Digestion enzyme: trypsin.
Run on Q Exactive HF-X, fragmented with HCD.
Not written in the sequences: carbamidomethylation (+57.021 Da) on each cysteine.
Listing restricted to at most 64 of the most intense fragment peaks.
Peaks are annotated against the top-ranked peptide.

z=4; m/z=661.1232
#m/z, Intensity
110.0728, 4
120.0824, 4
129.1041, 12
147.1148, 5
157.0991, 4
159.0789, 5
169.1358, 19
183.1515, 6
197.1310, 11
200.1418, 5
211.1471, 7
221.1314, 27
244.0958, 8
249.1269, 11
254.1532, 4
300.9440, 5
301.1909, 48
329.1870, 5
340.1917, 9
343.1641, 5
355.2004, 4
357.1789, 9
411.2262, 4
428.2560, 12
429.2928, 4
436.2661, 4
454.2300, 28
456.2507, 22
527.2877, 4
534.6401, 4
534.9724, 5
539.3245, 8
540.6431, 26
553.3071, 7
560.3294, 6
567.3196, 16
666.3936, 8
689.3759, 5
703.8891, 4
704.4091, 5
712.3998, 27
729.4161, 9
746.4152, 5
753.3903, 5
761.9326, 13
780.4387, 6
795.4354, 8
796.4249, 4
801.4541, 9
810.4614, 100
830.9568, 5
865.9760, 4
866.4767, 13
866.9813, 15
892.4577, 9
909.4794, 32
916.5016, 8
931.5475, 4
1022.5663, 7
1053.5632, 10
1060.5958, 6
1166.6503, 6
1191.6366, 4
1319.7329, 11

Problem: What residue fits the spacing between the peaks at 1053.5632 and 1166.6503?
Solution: Measured gap 113.0871 versus residue mass 113.0841: a match to leucine or isoleucine (L/I).

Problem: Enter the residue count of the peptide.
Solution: 25 amino acid residues.

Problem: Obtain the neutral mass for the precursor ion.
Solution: (m/z − 1.00728) × 4 = 2640.464 Da.

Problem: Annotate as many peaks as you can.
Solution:
110.0728 → immonium H
129.1041 → a2
147.1148 → y1
157.0991 → b2
159.0789 → internal GT
169.1358 → internal PV-CO
183.1515 → internal LP-CO
197.1310 → internal PV
211.1471 → internal LP
244.0958 → internal EN
254.1532 → internal PVG
301.1909 → y3
340.1917 → internal PLE
343.1641 → b4
355.2004 → internal PVGT
357.1789 → internal LEN
428.2560 → a5
456.2507 → b5
527.2877 → y9++
540.6431 → y15+++
553.3071 → b6
560.3294 → y5
567.3196 → internal PLENI
666.3936 → b7
689.3759 → y6
703.8891 → y13-NH3++
712.3998 → y13++
729.4161 → y20+++
761.9326 → y14++
795.4354 → b8
801.4541 → y15-H2O++
810.4614 → y15++
892.4577 → b9-NH3
909.4794 → b9
916.5016 → y8
1022.5663 → b10
1053.5632 → y9
1166.6503 → y10

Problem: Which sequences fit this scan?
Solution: {"VGN(+0.98)ALPLENIPVGTVIHNIEMKPGK": "probable, 95%"}

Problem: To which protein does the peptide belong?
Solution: Large ribosomal subunit protein uL2 (rplB, A0AAW9JSH4, Carnobacterium maltaromaticum), residues 126 to 150.

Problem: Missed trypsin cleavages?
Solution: Zero.

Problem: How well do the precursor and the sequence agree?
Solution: The error is +12.4 ppm, given a calculated m/z of 661.1150.

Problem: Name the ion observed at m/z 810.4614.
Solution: The annotation at m/z 810.4614 is y15++, which stands for the last 15 residues (PVGTVIHNIEMKPGK), charge 2+.